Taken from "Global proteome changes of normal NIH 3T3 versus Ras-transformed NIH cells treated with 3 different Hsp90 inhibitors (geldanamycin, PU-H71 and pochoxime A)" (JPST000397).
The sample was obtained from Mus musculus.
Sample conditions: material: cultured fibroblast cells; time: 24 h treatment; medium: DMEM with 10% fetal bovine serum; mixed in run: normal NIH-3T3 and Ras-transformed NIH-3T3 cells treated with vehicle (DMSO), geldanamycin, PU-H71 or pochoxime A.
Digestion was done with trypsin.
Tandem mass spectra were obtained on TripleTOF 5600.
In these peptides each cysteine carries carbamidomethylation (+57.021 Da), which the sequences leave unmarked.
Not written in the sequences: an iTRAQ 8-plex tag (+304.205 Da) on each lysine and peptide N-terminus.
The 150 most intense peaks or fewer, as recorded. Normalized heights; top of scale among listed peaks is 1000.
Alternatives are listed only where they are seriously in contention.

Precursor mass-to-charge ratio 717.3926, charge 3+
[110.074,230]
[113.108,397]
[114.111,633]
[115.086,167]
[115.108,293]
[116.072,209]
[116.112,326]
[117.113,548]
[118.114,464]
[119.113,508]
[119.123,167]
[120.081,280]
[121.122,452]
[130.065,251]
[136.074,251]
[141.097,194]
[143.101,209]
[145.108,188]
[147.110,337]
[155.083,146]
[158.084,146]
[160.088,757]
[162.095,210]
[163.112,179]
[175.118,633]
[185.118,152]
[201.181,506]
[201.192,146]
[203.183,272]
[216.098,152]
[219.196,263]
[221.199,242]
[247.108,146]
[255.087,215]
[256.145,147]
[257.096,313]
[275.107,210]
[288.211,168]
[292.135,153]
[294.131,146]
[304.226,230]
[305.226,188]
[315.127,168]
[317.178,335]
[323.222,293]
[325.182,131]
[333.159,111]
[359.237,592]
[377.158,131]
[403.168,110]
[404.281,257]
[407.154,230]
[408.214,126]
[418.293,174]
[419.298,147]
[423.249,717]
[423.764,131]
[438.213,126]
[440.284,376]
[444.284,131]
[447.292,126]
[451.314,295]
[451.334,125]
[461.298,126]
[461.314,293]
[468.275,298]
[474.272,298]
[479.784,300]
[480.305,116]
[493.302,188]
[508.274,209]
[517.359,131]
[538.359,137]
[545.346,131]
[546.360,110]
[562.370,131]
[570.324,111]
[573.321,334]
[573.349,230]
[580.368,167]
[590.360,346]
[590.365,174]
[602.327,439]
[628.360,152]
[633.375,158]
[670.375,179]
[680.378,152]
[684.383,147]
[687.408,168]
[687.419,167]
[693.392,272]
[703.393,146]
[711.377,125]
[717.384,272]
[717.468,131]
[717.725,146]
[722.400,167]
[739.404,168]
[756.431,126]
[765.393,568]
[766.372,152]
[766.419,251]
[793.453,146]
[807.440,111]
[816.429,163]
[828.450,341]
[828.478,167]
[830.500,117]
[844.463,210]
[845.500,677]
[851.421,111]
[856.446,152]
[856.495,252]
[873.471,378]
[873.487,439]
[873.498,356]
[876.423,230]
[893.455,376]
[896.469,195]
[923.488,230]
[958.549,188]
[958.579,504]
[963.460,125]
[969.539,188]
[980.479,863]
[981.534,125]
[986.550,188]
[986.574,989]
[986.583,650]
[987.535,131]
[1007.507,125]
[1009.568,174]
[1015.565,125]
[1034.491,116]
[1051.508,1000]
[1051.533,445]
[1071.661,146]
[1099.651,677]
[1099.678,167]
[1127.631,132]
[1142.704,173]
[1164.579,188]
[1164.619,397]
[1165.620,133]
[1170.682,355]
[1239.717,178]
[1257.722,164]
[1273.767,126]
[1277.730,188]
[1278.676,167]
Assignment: REPWLLASQYQDAIR [very strong, 99%]
Mods: only the fixed ones
Chemical formula: C90[13C]7H152N27[15N]O27
Monoisotopic mass: 2149.1587 Da
Mass error: -1.3 ppm
Share of listed intensity explained: 44%
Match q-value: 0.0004
Protein: Neutral alpha-glucosidase AB (Ganab, Q8BHN3)
Protein positions: 684-698
Species: Mus musculus
Measured neutral mass: 2149.156 Da
Order taken from the database: A13-I14
Ion assignments:
y1 175.12
y3 359.24
y4 474.27
y5 602.33
y6 765.39
y7 893.46
y8 980.48
y9 1051.51
y10 1164.62
b1 461.31
b2 590.36
b3 687.41
b4 873.49
b5 986.57
b6 1099.65
b7 1170.68
b8 1257.72
b9^2 693.39
b12^2 896.47
y7-NH3 876.42
y7-H2O^2 438.21
y8-NH3 963.46
y9-NH3 1034.49
b2-NH3 573.32
b3-NH3 670.38
b4-NH3 856.45
b5-NH3 969.54
b8-H2O 1239.72
b9-H2O^2 684.38
b10-NH3^2 766.42
b13-NH3^2 923.49
a2 562.37
a5 958.58
a6 1071.66
a7 1142.70
parent-H2O^3 711.38
int QDA 315.13
int YQD 407.15
Imm-Y 136.07
reporter ion 113.11
reporter ion 114.11
reporter ion 115.11
reporter ion 116.11
reporter ion 117.11
reporter ion 118.11
reporter ion 119.11
reporter ion 121.12
y10 13C 1165.62